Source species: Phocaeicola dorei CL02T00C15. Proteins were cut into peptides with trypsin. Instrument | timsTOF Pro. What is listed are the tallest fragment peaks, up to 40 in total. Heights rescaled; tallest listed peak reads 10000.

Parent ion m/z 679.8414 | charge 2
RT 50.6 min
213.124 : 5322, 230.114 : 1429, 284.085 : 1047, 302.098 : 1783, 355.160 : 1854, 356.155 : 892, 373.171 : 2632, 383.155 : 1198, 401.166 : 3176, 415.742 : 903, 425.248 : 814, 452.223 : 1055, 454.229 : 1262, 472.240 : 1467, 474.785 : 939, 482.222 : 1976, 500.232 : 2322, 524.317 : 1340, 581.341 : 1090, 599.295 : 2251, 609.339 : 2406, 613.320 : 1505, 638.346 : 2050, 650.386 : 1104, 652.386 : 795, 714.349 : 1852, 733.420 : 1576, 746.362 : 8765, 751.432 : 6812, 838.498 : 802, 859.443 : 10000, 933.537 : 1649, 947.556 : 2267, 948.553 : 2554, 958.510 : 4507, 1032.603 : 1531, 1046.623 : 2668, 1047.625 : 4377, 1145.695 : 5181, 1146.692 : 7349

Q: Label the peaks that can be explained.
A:
284.085 b3-H2O
302.098 b3
373.171 a4
383.155 b4-H2O
401.166 b4
452.223 y3
472.240 a5
482.222 b5-H2O
500.232 b5
599.295 y4
613.320 b6
746.362 y5
859.443 y6
958.510 y7

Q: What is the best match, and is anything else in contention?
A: EGDVVIFFNYR
Chance of being right: 0.99

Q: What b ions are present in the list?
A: b3, b4, b5 and b6.

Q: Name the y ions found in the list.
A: y3, y4, y5, y6 and y7.

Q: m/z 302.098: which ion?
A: The identity of the m/z 302.098 peak is b3: the first 3 residues (EGD), charge 1+.